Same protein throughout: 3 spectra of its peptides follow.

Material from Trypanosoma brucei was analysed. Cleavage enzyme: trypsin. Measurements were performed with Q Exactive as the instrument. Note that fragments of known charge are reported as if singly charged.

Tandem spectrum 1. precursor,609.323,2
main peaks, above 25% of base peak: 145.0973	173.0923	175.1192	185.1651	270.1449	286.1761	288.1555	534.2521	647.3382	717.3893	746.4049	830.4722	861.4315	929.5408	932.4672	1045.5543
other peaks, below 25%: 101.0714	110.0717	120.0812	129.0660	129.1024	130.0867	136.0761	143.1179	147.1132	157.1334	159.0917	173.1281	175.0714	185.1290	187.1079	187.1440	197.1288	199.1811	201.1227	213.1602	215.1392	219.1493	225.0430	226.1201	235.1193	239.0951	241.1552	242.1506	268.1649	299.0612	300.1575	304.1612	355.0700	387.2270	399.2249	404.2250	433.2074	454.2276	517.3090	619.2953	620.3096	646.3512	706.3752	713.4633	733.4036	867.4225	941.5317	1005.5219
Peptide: TALADVLTEER (confidence 0.99)
Marked peaks: [(175.1192, "y1"), (304.1612, "y2"), (433.2074, "y3"), (534.2521, "y4"), (647.3382, "y5"), (746.4049, "y6"), (861.4315, "y7"), (932.4672, "y8"), (1045.5543, "y9"), (173.0923, "b2"), (286.1761, "b3"), (268.1649, "b3-H2O"), (454.2276, "b5-H2O"), (145.0973, "a2"), (157.1334, "int AL-CO"), (185.1290, "int AL"), (185.1651, "int VL-CO"), (187.1440, "int LT-CO"), (197.1288, "int LT-H2O"), (213.1602, "int VL"), (215.1392, "int LT"), (300.1575, "int LAD"), (399.2249, "int LADV")]

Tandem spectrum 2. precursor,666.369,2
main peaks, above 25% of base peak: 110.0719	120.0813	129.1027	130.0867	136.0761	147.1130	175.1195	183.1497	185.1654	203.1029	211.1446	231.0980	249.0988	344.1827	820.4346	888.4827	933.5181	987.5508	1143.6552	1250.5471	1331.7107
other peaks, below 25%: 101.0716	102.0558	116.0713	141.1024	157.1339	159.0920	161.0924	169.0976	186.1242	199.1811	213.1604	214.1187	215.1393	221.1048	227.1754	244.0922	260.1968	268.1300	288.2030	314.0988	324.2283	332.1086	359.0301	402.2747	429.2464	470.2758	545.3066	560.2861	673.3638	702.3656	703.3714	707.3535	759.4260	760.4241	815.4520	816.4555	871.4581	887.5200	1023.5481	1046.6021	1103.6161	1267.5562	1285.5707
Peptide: STPLIFQQEIR (confidence 0.99)
Marked peaks: [(175.1195, "y1"), (288.2030, "y2"), (545.3066, "y4"), (673.3638, "y5"), (820.4346, "y6"), (933.5181, "y7"), (1046.6021, "y8"), (1143.6552, "y9"), (268.1300, "b3-H2O"), (161.0924, "a2"), (324.2283, "int PLI"), (101.0716, "imm. Q"), (102.0558, "imm. E"), (120.0813, "imm. F")]

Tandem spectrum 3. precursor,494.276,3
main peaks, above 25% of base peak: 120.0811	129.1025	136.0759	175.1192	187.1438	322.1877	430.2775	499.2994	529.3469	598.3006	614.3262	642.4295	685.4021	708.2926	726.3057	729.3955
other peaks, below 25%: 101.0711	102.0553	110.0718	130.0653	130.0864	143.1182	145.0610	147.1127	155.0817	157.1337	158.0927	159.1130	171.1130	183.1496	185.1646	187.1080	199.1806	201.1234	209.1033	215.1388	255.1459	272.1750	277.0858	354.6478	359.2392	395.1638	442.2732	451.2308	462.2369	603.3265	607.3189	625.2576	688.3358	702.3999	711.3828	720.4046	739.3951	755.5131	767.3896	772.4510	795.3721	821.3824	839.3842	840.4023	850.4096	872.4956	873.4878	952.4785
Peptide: HAGETETLLVAALR (confidence 0.99)
Marked peaks: [(175.1192, "y1"), (359.2392, "y3"), (430.2775, "y4"), (529.3469, "y5"), (642.4295, "y6"), (755.5131, "y7"), (209.1033, "b2"), (395.1638, "b4"), (625.2576, "b6"), (726.3057, "b7"), (839.3842, "b8"), (952.4785, "b9"), (158.0927, "y1-NH3"), (708.2926, "b7-H2O"), (354.6478, "b7-H2O^2+"), (821.3824, "b8-H2O"), (102.0553, "imm. E"), (110.0718, "imm. H")]

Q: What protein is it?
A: AAA ATPase, putative (Tb11.01.4940, Q382K0).

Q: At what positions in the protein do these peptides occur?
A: HAGETETLLVAALR (186-199), TALADVLTEER (396-406), STPLIFQQEIR (1180-1190).

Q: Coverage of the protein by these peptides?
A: 36 of 1281 residues (3%).